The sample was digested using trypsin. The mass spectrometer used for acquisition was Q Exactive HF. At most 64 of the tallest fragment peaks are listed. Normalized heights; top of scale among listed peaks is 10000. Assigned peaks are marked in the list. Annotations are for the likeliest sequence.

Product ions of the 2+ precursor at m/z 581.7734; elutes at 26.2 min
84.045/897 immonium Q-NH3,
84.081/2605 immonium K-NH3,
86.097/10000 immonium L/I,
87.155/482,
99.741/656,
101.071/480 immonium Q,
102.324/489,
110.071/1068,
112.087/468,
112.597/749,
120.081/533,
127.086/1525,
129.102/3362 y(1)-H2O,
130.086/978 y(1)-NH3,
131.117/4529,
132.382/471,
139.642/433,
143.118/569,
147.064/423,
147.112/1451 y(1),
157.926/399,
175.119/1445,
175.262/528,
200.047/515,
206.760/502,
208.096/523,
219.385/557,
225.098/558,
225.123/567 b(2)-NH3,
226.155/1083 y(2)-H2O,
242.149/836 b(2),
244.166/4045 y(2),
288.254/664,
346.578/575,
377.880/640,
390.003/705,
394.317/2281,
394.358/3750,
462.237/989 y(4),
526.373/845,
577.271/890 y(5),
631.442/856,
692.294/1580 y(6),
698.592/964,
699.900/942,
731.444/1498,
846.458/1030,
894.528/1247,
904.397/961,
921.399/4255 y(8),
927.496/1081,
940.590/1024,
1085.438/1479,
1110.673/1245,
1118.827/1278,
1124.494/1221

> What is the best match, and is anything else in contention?
  LQTQDDSMPK (confident, 99%)

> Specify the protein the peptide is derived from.
non-specific serine/threonine protein kinase (A0A3Q0KEX1), residues 42 to 51.

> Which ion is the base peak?
Peak m/z 86.097 -> immonium L/I: the immonium ion of leucine or isoleucine.

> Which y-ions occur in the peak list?
y1, y2, y4, y5, y6 and y8.